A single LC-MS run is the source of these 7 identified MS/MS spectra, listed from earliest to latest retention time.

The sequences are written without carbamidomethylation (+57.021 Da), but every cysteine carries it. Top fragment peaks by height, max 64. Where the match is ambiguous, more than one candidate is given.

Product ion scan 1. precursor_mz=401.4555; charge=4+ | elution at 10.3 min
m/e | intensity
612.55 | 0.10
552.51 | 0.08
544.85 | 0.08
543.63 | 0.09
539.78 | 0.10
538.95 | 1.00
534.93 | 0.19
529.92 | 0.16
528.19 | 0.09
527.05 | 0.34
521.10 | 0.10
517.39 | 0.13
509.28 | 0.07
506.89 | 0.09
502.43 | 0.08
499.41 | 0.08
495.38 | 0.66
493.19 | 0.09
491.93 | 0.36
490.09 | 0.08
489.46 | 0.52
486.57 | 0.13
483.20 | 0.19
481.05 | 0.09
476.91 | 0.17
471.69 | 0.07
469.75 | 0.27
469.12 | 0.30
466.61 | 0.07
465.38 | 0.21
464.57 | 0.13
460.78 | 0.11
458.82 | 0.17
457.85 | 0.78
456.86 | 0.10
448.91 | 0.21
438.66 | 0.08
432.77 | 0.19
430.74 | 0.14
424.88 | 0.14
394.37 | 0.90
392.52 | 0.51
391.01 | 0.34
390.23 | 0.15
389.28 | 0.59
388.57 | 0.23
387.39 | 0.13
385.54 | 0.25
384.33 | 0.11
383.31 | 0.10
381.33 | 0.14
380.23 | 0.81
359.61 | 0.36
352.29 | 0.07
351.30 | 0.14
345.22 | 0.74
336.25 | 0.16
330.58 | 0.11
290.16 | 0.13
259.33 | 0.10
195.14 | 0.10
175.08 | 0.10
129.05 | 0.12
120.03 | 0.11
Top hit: HGGGAFSGKDATKVDR
Reliability: near certain, 99%
Modifications: none
Elemental formula: C67H107N23O23
Error: +1.2 ppm
Ions assigned:
* 120.03 = imm(F)
* 175.08 = y(1)
* 195.14 = b(2)
* 290.16 = y(2)
* 336.25 = b(8)++
* 345.22 = y(6)++
* 359.61 = y(10)+++
* 380.23 = b(5)
* 381.33 = b(5) isotope
* 389.28 = y(3)
* 390.23 = y(3) isotope
* 438.66 = b(14)+++
* 457.85 = b(10)++
* 489.46 = y(15)+++
* 493.19 = b(11)++
* 495.38 = y(9)++
* 509.28 = b(6)-H2O
* 517.39 = y(4)
* 538.95 = y(10)++
* 612.55 = y(11)++

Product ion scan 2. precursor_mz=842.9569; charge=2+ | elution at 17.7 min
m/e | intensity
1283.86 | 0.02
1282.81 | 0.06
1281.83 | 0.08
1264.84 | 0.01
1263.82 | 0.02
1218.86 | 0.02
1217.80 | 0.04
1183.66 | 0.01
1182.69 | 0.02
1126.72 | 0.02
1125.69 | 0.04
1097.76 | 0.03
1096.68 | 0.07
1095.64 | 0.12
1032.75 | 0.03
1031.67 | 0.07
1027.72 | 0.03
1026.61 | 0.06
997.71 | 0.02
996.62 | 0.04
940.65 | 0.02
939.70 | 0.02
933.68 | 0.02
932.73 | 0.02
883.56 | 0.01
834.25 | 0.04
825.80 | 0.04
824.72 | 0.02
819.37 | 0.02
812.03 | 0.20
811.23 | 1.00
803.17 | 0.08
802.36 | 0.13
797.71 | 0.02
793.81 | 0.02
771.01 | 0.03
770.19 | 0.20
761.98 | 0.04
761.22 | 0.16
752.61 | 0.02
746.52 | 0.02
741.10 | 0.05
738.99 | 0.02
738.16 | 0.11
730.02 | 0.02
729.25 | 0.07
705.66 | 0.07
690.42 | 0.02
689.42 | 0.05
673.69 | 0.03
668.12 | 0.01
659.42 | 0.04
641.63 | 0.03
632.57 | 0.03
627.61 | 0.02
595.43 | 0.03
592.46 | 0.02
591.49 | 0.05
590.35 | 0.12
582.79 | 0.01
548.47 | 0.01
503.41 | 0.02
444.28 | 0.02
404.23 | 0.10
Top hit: GM[Oxidation]INKVSHLVSVKEQ
Reliability: near certain, 99%
Modifications: oxidation on M2
Elemental formula: C72H125N21O23S
Error: +0.9 ppm
Ions assigned:
* 404.23 = y(3)
* 590.35 = y(5)
* 591.49 = y(5) isotope
* 659.42 = b(6)
* 689.42 = y(6)
* 690.42 = y(6) isotope
* 741.10 = y(13)++
* 770.19 = b(14)++
* 802.36 = y(7)
* 803.17 = y(7) isotope
* 939.70 = y(8)
* 940.65 = y(8) isotope
* 996.62 = b(9)
* 997.71 = b(9) isotope
* 1026.61 = y(9)
* 1027.72 = y(9) isotope
* 1095.64 = b(10)
* 1096.68 = b(10) isotope
* 1125.69 = y(10)
* 1126.72 = y(10) isotope
* 1182.69 = b(11)
* 1183.66 = b(11) isotope
* 1281.83 = b(12)
* 1282.81 = b(12) isotope

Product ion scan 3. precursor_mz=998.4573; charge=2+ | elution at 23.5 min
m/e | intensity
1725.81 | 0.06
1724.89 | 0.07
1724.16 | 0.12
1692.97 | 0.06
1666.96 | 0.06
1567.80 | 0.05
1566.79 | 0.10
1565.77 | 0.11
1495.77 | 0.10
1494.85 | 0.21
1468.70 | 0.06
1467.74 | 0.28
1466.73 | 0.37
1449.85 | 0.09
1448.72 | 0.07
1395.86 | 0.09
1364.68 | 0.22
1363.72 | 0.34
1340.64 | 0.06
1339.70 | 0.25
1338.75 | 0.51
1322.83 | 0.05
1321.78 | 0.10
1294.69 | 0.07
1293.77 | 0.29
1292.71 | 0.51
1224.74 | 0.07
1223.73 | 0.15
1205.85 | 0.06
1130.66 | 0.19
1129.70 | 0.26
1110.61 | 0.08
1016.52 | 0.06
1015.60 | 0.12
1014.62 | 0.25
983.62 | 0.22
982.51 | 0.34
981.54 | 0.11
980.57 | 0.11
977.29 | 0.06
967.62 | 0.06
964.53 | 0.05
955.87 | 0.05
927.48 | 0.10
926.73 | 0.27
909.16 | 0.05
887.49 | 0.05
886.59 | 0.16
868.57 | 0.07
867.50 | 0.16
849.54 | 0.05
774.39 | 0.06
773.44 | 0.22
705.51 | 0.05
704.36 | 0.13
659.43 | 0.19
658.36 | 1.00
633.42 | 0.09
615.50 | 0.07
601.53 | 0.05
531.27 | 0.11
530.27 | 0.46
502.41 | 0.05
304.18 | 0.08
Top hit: SGKGTAMAYDQIDGAPEER
Reliability: near certain, 99%
Modifications: none
Elemental formula: C82H130N24O32S
Error: -0.2 ppm
Ions assigned:
* 304.18 = y(2)
* 502.41 = b(6)
* 530.27 = y(4)
* 531.27 = y(4) isotope
* 601.53 = y(5)
* 615.50 = b(7)-H2O
* 633.42 = b(7)
* 658.36 = y(6)
* 659.43 = y(6) isotope
* 704.36 = b(8)
* 705.51 = b(8) isotope
* 773.44 = y(7)
* 774.39 = y(7) isotope
* 849.54 = b(9)-H2O
* 867.50 = b(9)
* 886.59 = y(8)
* 887.49 = y(8) isotope
* 926.73 = y(17)++
* 964.53 = b(10)-H2O
* 982.51 = b(10)
* 983.62 = b(10) isotope
* 1014.62 = y(9)
* 1015.60 = y(9) isotope
* 1110.61 = b(11)
* 1129.70 = y(10)
* 1130.66 = y(10) isotope
* 1223.73 = b(12)
* 1224.74 = b(12) isotope
* 1292.71 = y(11)
* 1293.77 = y(11) isotope
* 1321.78 = b(13)-NH3
* 1322.83 = b(13)-NH3 isotope
* 1338.75 = b(13)
* 1339.70 = b(13) isotope
* 1363.72 = y(12)
* 1364.68 = y(12) isotope
* 1395.86 = b(14)
* 1448.72 = b(15)-H2O
* 1466.73 = b(15)
* 1467.74 = b(15) isotope
* 1494.85 = y(13)
* 1495.77 = y(13) isotope
* 1565.77 = y(14)
* 1566.79 = y(14) isotope
* 1666.96 = y(15)
* 1692.97 = b(17)

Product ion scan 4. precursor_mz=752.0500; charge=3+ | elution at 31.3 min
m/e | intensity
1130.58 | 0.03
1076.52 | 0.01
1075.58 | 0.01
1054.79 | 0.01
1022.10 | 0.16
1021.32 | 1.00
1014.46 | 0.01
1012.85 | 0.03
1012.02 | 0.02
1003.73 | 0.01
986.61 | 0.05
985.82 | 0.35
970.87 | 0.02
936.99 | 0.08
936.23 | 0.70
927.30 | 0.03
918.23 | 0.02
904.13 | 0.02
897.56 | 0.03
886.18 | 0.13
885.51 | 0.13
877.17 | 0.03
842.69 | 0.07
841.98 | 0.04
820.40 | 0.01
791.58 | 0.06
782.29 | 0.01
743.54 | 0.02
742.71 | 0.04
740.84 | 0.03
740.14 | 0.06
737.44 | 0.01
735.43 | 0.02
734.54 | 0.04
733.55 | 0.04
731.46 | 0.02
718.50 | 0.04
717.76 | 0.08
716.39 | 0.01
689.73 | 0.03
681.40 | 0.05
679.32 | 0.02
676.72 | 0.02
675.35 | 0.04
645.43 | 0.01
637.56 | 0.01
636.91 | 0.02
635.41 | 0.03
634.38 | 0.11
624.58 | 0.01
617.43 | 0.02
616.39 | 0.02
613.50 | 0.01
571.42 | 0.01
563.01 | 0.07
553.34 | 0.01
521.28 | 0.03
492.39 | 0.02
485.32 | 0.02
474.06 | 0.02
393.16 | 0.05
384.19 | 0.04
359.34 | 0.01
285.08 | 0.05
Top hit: NVAVTSTM[Oxidation]GPGVKVDSSTFNVK
Reliability: near certain, 99%
Modifications: oxidation on M8
Elemental formula: C96H160N26O34S
Error: -1.3 ppm
Ions assigned:
* 285.08 = b(3)
* 384.19 = b(4)
* 563.01 = y(10)++
* 679.32 = b(14)++
* 791.58 = y(15)++
* 841.98 = y(16)++
* 885.51 = y(17)++
* 897.56 = y(8)
* 936.23 = y(18)++
* 985.82 = y(19)++
* 1021.32 = y(20)++
* 1130.58 = b(12)

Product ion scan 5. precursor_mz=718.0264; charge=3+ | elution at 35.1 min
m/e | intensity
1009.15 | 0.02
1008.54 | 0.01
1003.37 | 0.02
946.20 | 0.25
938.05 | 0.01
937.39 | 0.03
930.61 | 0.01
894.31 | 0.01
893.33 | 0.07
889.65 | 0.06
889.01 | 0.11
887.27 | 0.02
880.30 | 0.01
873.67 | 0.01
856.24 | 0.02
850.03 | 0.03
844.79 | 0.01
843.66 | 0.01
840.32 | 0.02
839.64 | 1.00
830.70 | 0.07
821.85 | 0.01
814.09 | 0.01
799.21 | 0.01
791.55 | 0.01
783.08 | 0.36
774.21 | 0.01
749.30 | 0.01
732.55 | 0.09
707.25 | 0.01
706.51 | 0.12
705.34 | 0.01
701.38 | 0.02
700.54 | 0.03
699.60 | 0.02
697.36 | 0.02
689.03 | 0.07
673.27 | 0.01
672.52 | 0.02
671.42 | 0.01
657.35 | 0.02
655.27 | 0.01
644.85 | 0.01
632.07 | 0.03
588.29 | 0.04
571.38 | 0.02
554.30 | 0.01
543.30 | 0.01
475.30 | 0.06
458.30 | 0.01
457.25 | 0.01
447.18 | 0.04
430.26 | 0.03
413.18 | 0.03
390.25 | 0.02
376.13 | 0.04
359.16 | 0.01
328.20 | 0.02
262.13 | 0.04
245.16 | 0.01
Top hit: FNNVLTSNGAEITGTKDWGK
Reliability: near certain, 99%
Modifications: none
Elemental formula: C94H146N26O32
Error: -1.1 ppm
Ions assigned:
* 262.13 = b(2)
* 376.13 = b(3)
* 475.30 = b(4)
* 588.29 = b(5)
* 632.07 = y(12)++
* 689.03 = y(13)++
* 732.55 = y(14)++
* 783.08 = y(15)++
* 839.64 = y(16)++
* 889.01 = y(17)++
* 946.20 = y(18)++

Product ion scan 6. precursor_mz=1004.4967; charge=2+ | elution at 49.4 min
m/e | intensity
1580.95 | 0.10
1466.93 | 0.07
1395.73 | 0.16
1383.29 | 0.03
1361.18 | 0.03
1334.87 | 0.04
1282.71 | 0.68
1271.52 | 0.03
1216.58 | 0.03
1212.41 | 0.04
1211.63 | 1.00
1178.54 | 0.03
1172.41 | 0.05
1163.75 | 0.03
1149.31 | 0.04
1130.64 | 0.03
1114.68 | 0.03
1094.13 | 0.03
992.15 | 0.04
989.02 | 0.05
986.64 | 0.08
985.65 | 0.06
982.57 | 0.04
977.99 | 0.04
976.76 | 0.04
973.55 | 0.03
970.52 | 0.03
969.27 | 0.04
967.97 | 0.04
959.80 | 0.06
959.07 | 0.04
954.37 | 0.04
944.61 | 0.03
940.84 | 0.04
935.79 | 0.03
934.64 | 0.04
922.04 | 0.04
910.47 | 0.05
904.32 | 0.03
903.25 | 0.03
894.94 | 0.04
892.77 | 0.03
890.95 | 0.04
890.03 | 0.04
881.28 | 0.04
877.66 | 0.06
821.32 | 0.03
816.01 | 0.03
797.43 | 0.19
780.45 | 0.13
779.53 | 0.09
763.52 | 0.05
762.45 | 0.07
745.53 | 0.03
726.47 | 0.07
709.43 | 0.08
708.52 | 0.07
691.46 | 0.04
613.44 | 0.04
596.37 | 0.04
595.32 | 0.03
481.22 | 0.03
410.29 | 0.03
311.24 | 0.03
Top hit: NITVNAIAPGFISTDMTDK
Reliability: near certain, 99%
Modifications: none
Elemental formula: C87H142N22O30S
Error: -9.7 ppm
Ions assigned:
* 311.24 = b(3)-H2O
* 410.29 = b(4)-H2O
* 595.32 = b(6)-H2O
* 596.37 = b(6)-NH3
* 613.44 = b(6)
* 708.52 = b(7)-H2O
* 709.43 = b(7)-NH3
* 726.47 = b(7)
* 779.53 = b(8)-H2O
* 780.45 = b(8)-NH3
* 797.43 = y(7)
* 910.47 = y(8)
* 934.64 = b(10)-NH3
* 1114.68 = y(10)
* 1211.63 = y(11)
* 1282.71 = y(12)
* 1395.73 = y(13)
* 1466.93 = y(14)
* 1580.95 = y(15)

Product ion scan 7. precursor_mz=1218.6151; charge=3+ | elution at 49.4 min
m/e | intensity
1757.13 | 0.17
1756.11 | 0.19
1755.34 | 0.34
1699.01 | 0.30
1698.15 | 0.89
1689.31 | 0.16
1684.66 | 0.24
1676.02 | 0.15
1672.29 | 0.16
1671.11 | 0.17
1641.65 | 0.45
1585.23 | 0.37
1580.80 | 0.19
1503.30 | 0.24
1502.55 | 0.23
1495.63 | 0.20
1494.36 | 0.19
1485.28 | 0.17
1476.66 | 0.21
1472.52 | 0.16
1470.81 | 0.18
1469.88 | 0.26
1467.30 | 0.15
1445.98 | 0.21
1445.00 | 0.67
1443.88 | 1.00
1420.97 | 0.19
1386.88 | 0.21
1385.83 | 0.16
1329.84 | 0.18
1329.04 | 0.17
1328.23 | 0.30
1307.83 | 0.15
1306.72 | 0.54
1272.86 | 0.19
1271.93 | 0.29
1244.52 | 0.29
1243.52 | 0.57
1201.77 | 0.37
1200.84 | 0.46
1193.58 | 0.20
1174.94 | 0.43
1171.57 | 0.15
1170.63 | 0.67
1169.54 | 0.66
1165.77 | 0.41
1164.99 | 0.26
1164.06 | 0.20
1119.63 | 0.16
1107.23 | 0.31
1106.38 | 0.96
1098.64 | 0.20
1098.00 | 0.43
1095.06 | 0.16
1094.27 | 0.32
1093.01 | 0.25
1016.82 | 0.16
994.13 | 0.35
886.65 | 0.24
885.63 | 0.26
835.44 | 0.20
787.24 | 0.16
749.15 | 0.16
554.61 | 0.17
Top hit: VAKYNQLLRIEDQLAETAQYHGINSFYNLNK
Reliability: very likely, 90%
Modifications: none
Elemental formula: C164H253N45O50
Error: -11.0 ppm
Ions assigned:
* 885.63 = y(7) or y(15)++
* 1093.01 = b(19)++
* 1094.27 = b(28)+++
* 1106.38 = y(19)++
* 1119.63 = y(28)+++
* 1165.77 = b(20)-H2O++
* 1169.54 = y(10)
* 1174.94 = b(20)++
* 1243.52 = b(21)++
* 1271.93 = b(22)++
* 1306.72 = y(11)
* 1307.83 = y(11) isotope
* 1328.23 = b(23)++
* 1443.88 = b(12)
* 1445.00 = b(12) isotope
* 1469.88 = y(12)
* 1470.81 = y(12) isotope
* 1502.55 = b(26)++
* 1580.80 = y(13)-NH3

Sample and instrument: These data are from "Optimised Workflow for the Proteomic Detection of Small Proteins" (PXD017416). The specimen is from Bacillus subtilis subsp. subtilis str. 168. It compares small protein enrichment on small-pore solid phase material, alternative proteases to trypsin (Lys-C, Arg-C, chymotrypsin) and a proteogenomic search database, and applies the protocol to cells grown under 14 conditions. Cells sonicated; optional small-protein enrichment on 8.5 nm pore styrene-divinylbenzene resin; TCEP/iodoacetamide; digestion with trypsin, Lys-C or Arg-C (RapiGest in main experiment); C18 tips; nanoLC C18 20 cm; top20 CID on Orbitrap Elite or top10 HCD on Q Exactive. The enzyme used for digestion was trypsin. How were the ions fragmented? By CID. Expect fragment mass errors of up to 0.5 m/z.